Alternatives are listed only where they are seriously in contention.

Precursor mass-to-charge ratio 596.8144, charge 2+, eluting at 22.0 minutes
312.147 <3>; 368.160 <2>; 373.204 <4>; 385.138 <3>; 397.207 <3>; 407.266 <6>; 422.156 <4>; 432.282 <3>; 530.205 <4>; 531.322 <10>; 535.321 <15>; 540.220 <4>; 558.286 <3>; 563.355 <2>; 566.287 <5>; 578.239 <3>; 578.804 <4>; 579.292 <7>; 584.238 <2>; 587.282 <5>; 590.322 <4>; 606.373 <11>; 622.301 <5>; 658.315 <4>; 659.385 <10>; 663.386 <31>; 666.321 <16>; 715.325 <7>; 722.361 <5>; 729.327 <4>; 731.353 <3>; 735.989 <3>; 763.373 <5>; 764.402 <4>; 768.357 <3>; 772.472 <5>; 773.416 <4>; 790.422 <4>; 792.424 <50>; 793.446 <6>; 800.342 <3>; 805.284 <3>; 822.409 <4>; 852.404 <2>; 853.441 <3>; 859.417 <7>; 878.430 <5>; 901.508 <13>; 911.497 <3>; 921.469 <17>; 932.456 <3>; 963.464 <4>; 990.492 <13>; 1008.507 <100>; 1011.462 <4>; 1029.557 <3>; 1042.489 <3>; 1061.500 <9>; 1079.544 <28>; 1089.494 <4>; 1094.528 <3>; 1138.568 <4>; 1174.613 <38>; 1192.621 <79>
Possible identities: {"IASEEGAGALFK": "99%"}
PTMs: none | Elemental formula: C53H85N13O18 | Calculated monoisotopic mass: 1191.6136 Da | Matched intensity: 58% | Cleavages seen: 9 of 11 | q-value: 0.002 | Peptide ends: one end was not made by the enzyme | Stretches of unproven order: L10-K12
Peak identities: 407.266: y3, 535.321: y5, 606.373: y6, 663.386: y7, 792.424: y8, 921.469: y9, 1008.507: y10, 1079.544: y11, 658.315: b7, 715.325: b8, 990.492: y10-H2O, 768.357: b9-H2O, 1192.621: prec

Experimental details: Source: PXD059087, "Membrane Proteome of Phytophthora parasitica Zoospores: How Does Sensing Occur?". Material from Phytophthora nicotianae was analysed. Sample details: material: zoospore flagella membrane fraction; time: zoospore stage; medium: V8 liquid medium, then 2% water agar for 7 days, zoospores released in water; extract: membrane-enriched (Mem-PER), SDS-PAGE gel band in-gel tryptic digest. The peptides result from digestion with trypsin. Acquired on timsTOF Pro.